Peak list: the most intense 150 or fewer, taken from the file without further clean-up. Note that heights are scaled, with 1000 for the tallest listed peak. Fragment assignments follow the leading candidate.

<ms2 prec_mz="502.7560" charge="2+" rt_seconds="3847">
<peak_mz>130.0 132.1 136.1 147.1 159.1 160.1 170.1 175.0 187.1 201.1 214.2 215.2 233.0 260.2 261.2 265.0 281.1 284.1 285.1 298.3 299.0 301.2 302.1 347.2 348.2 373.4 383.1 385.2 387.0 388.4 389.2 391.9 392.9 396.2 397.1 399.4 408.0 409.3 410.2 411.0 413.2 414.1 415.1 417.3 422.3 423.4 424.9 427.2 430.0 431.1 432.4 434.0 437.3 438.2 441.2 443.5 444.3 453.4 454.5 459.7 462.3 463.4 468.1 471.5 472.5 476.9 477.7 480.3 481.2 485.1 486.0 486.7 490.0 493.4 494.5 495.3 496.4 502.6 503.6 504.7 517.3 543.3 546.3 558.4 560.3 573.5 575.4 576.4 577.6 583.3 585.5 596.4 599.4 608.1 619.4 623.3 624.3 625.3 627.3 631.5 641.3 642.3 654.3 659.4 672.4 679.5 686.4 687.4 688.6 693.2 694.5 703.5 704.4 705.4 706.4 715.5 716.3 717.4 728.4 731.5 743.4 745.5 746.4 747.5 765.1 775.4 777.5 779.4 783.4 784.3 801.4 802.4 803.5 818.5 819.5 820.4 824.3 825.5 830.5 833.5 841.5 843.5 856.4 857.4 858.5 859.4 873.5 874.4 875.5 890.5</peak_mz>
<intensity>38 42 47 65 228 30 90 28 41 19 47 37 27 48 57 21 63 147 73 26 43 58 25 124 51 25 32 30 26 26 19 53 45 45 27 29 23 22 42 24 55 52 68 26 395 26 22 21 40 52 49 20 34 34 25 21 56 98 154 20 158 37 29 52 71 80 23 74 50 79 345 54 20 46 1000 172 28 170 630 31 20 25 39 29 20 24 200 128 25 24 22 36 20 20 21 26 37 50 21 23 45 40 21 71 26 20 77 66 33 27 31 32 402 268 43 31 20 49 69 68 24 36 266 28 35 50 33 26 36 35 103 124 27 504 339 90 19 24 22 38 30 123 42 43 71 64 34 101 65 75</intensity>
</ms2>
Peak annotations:
* 818.5 = y7
* 704.4 = y6
* 819.5 = y7+i
* 575.4 = y5
* 462.3 = y4
* 284.1 = b2-17
* 347.2 = y3
* 801.4 = y7-17
* 686.4 = y6-18
* 858.5 = b7
* 147.1 = y1
* 301.2 = b2
* 413.2 = b3-17
* 260.2 = y2
* 641.3 = b5-17
* 463.4 = y4+i
* 543.3 = b4
Candidate peptides:
* WNELDSLK (99%)
Modified residues: none
Chemical formula: C45H69N11O15
Monoisotopic mass: 1003.4975 Da
Bonds covered: 7 of 7
Source protein: Kinectin (KTN1, Q86UP2)
Measured neutral mass: 1003.497 Da
Termini: one end was not made by the enzyme
Order not shown by the fragments: none

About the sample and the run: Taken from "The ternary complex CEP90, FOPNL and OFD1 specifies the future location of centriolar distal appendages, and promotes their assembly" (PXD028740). The sample was obtained from Homo sapiens. The sample: strain: HEK293 Flp-In T-REx; material: centrosome-nucleus complexes; extract: streptavidin pull-down (BioID). Peptides were generated by digestion with trypsin. Instrument and fragmentation method: Orbitrap Fusion, CID. Fragment masses are of low resolution, good to about 0.5 m/z.